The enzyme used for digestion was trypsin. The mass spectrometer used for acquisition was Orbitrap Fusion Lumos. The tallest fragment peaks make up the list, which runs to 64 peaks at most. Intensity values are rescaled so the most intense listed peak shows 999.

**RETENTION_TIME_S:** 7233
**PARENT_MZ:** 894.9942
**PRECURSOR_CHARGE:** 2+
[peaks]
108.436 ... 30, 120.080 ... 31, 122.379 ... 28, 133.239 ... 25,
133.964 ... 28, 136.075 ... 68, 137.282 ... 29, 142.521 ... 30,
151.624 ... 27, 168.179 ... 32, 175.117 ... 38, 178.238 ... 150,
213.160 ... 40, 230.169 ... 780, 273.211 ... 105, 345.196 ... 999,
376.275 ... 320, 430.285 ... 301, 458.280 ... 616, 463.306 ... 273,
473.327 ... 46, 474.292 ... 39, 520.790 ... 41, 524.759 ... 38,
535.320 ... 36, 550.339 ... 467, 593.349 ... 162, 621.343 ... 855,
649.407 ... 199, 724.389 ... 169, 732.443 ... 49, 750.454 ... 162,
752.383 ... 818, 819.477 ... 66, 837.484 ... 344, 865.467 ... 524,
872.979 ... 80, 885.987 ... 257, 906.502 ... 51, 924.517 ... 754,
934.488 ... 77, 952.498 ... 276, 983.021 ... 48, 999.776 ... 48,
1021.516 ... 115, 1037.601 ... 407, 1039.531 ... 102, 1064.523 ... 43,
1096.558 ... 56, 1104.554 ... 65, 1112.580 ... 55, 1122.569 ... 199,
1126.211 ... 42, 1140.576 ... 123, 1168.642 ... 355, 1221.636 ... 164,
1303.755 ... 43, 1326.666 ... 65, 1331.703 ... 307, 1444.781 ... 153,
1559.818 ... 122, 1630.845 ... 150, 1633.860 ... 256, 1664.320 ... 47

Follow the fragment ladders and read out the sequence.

Taking the precursor at m/z 894.9942 with its charge of 2+, we get a neutral mass of 1787.974 Da.

Beginning at water plus a proton (19.018), read the y ions from the C-terminus:
y1 376.275: +357.257 = K(+229.16)
y2 463.306: +87.031 = S
y3 550.339: +87.033 = S
y4 649.407: +99.068 = V
y5 750.454: +101.047 = T
y6 837.484: +87.030 = S
y7 924.517: +87.033 = S
y8 1037.601: +113.084 = L/I
y9 1168.642: +131.041 = M
y10 1331.703: +163.061 = Y
y11 1444.781: +113.078 = L/I
Remaining mass between the last y ion and MH+: 344.20 = D with the terminal +229.16

The b series goes from the N-terminus, and its starting value is a proton (1.007):
b1 345.196: +344.189 = D with the terminal +229.16
b2 458.280: +113.084 = L/I
b3 621.343: +163.063 = Y
b4 752.383: +131.040 = M
b5 865.467: +113.084 = L/I
b6 952.498: +87.031 = S
b7 1039.531: +87.033 = S
b8 1140.576: +101.045 = T
b? 1326.666: +186.090 = maybe W, or S + V; order not shown
Remaining mass between the last b ion and MH+ - H2O: 444.30 = maybe K(+229.16) + S; order not shown

The sequence assigned to this spectrum is [TMT6plex]-DIYMLSSTVSSK[TMT6plex], and its computed mass is 1787.974 Da. Note that the steps do not separate L from I.

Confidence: 0.99
Annotated peaks: 345.196 b1; 621.343 b3; 752.383 b4; 230.169 tag ion; 924.517 y7; 458.280 b2; 865.467 b5; 550.339 y3; 1037.601 y8; 1168.642 y9; 837.484 y6; 376.275 y1; 1331.703 y10; 430.285 a2; 952.498 b6; 463.306 y2; 885.987 precursor-18^2+; 649.407 y4; 1122.569 b8-18; 724.389 a4; 1221.636 b9-18; 750.454 y5; 593.349 a3; 1444.781 y11; 1140.576 b8; 1021.516 b7-18; 1039.531 b7; 934.488 b6-18; 136.075 Imm-Y; 819.477 y6-18; 1326.666 b10; 1112.580 a8; 906.502 y7-18; 732.443 y5-18